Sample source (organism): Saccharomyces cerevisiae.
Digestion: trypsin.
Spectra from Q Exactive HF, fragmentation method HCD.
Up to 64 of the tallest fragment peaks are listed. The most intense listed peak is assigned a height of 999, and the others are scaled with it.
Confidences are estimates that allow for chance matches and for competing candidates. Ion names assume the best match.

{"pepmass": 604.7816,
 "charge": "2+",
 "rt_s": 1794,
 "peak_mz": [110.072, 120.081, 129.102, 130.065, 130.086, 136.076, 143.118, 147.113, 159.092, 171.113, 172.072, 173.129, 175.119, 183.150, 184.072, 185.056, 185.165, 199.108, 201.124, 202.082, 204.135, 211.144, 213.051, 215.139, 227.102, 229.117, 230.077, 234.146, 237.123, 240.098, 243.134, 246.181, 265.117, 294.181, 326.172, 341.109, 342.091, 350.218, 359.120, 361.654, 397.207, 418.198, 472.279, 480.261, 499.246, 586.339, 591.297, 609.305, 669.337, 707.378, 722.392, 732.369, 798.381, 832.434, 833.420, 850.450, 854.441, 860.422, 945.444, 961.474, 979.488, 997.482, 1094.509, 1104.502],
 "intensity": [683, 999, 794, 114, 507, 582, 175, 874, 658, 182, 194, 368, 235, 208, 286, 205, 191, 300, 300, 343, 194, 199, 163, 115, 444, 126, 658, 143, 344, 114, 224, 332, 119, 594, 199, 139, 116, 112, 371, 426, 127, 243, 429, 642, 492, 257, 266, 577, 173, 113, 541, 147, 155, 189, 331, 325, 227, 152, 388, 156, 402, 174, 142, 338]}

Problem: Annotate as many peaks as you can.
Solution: 147.113 y1 | 294.181 y2 | 480.261 y3 | 609.305 y4 | 722.392 y5 | 850.450 y6 | 979.488 y7 | 1094.509 y8 | 230.077 b2 | 359.120 b3 | 129.102 y1-H2O | 130.086 y1-NH3 | 591.297 y4-H2O | 832.434 y6-H2O | 833.420 y6-NH3 | 961.474 y7-H2O | 213.051 b2-NH3 | 341.109 b3-H2O | 342.091 b3-NH3 | 202.082 a2 | 215.139 int IE-CO | 243.134 int IE | 120.081 immonium F | 159.092 immonium W

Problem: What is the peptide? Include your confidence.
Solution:
1. NDEQIEWFK (prob. 0.99)

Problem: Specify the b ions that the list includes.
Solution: b2 and b3.

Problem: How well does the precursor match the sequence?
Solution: Using the theoretical m/z of 604.7828, one obtains an error of -1.9 ppm.

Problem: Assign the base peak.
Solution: m/z 120.081 is assigned as immonium F, that is, the immonium ion of phenylalanine.